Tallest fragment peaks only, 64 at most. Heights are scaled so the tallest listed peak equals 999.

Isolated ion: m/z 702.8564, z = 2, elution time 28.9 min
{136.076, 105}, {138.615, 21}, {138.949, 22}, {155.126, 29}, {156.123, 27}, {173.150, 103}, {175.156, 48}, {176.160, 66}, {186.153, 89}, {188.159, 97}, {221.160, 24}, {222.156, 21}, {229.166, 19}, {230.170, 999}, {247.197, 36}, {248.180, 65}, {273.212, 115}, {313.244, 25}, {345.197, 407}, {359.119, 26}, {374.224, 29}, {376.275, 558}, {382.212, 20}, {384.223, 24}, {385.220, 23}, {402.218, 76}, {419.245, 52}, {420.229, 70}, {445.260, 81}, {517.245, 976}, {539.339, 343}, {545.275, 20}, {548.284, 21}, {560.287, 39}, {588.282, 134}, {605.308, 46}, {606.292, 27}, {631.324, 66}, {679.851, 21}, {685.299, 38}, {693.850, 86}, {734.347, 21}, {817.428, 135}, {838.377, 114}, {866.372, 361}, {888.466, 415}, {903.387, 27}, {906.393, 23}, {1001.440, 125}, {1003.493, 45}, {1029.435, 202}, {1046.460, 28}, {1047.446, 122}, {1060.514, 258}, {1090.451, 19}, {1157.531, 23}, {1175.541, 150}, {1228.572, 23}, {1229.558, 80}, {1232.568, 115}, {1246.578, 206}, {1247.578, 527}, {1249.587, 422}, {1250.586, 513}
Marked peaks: whole tag 230.170, b3 517.245, y1 376.275, y5 888.466, b1 345.197, b6 866.372, y2 539.339, y7 1060.514, b7 1029.435, y4 817.428, b4 588.282, a7 1001.440, a6 838.377, imm. Y 136.076, precursor-18^2+ 693.850, b2 402.218, y6 1003.493, a4 560.287, b5-18 685.299, a2 374.224, internal GDAD 359.119
Suggested sequence: (tmt)-DGDADYYK(tmt) [near certain]
Molecular formula: C57[13C]8H95N11[15N]2O21 | Calculated monoisotopic mass: 1403.6975 Da | Mass error: +0.6 ppm | Neutral mass: 1403.698 Da

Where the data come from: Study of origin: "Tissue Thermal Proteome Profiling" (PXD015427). Species sampled: Rattus norvegicus. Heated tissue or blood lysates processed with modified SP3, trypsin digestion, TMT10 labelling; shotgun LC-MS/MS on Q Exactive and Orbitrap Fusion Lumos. Cleaved with trypsin. How were the ions fragmented? By HCD.